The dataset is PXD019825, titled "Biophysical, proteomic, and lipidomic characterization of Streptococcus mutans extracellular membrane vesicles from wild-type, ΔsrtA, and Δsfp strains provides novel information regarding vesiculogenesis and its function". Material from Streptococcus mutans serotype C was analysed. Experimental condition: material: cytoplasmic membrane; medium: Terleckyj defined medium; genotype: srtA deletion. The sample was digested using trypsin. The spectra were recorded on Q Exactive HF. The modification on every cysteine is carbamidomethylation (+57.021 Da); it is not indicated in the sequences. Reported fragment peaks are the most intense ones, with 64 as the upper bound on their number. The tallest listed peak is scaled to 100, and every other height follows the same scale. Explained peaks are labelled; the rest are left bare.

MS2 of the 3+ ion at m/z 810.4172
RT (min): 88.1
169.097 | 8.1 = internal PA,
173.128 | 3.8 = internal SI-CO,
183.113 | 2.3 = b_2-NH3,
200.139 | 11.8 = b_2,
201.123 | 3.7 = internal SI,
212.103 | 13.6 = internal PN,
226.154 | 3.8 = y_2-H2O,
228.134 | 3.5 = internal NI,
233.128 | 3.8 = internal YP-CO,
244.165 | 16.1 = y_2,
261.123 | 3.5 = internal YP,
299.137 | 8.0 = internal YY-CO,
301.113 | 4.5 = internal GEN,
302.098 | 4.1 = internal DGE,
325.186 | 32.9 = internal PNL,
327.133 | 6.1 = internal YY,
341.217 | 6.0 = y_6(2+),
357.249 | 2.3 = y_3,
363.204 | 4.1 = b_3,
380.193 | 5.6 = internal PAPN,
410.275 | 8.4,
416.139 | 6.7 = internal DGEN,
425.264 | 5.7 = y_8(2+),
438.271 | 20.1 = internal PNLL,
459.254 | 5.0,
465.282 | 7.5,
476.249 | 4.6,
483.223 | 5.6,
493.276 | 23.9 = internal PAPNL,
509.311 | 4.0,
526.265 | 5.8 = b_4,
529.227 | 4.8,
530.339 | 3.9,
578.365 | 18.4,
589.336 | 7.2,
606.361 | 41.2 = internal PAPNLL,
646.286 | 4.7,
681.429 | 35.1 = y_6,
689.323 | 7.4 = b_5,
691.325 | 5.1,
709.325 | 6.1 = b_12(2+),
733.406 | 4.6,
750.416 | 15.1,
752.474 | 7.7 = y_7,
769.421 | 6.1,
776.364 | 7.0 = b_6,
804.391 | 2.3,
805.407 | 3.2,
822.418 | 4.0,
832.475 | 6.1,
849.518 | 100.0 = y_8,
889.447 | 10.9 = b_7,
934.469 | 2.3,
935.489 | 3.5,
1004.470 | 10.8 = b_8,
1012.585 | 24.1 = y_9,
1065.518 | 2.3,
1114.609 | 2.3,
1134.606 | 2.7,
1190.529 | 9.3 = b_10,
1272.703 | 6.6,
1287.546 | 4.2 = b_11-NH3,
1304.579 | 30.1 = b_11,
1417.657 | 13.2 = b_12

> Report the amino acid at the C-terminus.
Lysine [K].

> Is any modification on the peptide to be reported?
No reportable modification.

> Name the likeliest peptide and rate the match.
AKYYYSIDGENIYPAPNLLPK
Confidence: 99%

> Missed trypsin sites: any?
1 skipped, after K2.

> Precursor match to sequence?
Calc. m/z 810.4178, error -0.7 ppm.